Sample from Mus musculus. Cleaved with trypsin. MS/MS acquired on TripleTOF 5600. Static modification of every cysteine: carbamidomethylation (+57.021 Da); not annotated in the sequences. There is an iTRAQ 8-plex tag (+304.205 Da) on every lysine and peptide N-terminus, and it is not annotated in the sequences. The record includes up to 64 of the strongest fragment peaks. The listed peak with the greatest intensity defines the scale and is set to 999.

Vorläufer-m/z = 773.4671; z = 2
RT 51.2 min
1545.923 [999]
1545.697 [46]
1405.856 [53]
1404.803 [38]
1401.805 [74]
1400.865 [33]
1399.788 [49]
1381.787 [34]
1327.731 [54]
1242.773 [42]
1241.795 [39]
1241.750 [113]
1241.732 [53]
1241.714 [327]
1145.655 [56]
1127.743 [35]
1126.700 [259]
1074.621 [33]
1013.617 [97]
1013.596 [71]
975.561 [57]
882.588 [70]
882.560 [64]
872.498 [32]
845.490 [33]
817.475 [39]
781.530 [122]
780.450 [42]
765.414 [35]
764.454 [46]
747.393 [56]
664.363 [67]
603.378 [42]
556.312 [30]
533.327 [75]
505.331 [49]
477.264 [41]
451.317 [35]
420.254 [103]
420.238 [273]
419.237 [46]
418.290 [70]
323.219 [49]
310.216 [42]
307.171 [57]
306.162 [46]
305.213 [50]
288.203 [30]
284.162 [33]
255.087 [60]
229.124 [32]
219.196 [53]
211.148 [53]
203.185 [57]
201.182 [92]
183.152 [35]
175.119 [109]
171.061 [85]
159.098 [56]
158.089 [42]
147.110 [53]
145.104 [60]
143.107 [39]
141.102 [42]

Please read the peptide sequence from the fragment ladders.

With m/z 773.4671 and charge 2+, the precursor has a neutral mass of 1544.920 Da.

Start at 19.018 (water plus a proton) and follow the y series from the C-terminus:
y1 175.119: +156.101 = R
y2 288.203: +113.084 = L/I
y(n) 781.530: +493.327 = an unassigned stretch
y(n) 882.588: +101.058 = T
y(n) 1013.617: +131.029 = M
y(n) 1126.700: +113.083 = L/I
Spacing between the final y ion and MH+: 419.23 = D with the terminal +304.21

b fragments, read from the N-terminus, starting with one proton (1.007):
b1 420.238: +419.231 = D with the terminal +304.21
b2 533.327: +113.089 = L/I
b3 664.363: +131.036 = M
b4 765.414: +101.051 = T
b6 975.561: +210.147 = a gap (could be L/I + P, in either order)
b7 1074.621: +99.060 = V
b8 1145.655: +71.034 = A
The gap from the last b ion to the whole peptide (MH+, less water) is 382.26, which corresponds to an unassigned stretch

b 1145.655 plus y 288.203 differs from the neutral mass plus two protons by 113.08 = L/I

Combined: DLMT[210.147]VALLR. These steps give only the mass of each gap. Read L as L or I.

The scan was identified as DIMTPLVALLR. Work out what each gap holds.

PL accounts for the 210.147 gap (calc. 210.137).
Whole peptide: calculated 1544.927 Da, measured 1544.920.

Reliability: 99%
Peaks accounted for: 158.089 = y1-17, 175.119 = y1, 288.203 = y2, 305.213 = whole tag, 420.238 = b1, 505.331 = a2, 533.327 = b2, 664.363 = b3, 747.393 = b4-18, 764.454 = prec-18^2, 765.414 = b4, 781.530 = y7, 882.588 = y8, 975.561 = b6, 1013.617 = y9, 1074.621 = b7, 1126.700 = y10, 1145.655 = b8